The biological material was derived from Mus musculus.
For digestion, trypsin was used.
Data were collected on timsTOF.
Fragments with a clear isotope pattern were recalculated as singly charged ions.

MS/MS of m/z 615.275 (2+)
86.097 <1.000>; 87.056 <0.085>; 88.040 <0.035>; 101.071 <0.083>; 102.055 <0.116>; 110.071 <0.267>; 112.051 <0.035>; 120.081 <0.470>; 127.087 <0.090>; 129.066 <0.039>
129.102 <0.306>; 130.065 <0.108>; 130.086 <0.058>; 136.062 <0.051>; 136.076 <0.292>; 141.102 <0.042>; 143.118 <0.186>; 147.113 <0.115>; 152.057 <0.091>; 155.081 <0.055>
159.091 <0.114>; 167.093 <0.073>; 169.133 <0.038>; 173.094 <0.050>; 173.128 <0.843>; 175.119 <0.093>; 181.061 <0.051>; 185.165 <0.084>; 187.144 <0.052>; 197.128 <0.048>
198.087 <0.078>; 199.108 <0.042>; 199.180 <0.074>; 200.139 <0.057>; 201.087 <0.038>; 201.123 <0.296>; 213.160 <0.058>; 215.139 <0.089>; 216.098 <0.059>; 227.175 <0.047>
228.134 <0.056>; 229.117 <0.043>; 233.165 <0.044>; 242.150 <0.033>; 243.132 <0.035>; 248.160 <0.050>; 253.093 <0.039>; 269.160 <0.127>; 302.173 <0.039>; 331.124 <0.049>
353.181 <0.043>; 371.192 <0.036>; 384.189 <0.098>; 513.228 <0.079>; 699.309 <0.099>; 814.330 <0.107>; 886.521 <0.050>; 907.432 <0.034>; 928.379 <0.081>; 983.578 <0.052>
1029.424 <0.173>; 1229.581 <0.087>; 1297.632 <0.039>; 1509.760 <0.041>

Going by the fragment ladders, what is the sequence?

Taking the precursor at m/z 615.275 with its charge of 2+, we get a neutral mass of 1228.535 Da.

y ladder from the C-terminus, baseline water + proton = 19.018:
y2 269.160: +250.142 = a gap (could be H + L/I, in either order)
y3 384.189: +115.029 = D
y4 513.228: +129.039 = E
y5 699.309: +186.081 = W
y6 814.330: +115.021 = D
y7 928.379: +114.049 = N
y8 1029.424: +101.045 = T
Step from the last y ion to MH+: 200.12 = a gap (could be L/I + S, or T + V, in either order)

Reading the b ions from the N-terminus, with a proton (1.007) as the start:
b2 201.123: +200.116 = a gap (could be L/I + S, or T + V, in either order)
b3 302.173: +101.050 = T

From these steps alone: (200.116 Da)TNDWED(250.142 Da).

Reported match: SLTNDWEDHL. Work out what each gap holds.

Gap 200.116 -> SL (200.116)
Gap 250.142 -> HL (250.143)
Peptide mass: 1228.536 Da (calculated).

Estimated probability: 0.99
Fragment assignments: 86.10 Imm-L/I, 87.06 Imm-N, 88.04 Imm-D, 102.06 Imm-E, 110.07 Imm-H, 159.09 Imm-W, 173.13 a2+, 187.14 internal-LT-CO, 197.13 internal-LT-H2O, 198.09 internal-TN-H2O, 201.12 b2+, 215.14 internal-LT, 216.10 internal-TN, 253.09 internal-DH, 269.16 y2+, 302.17 b3+, 331.12 internal-TND, 384.19 y3+, 513.23 y4+, 699.31 y5+, 814.33 y6+, 928.38 y7+, 1029.42 y8+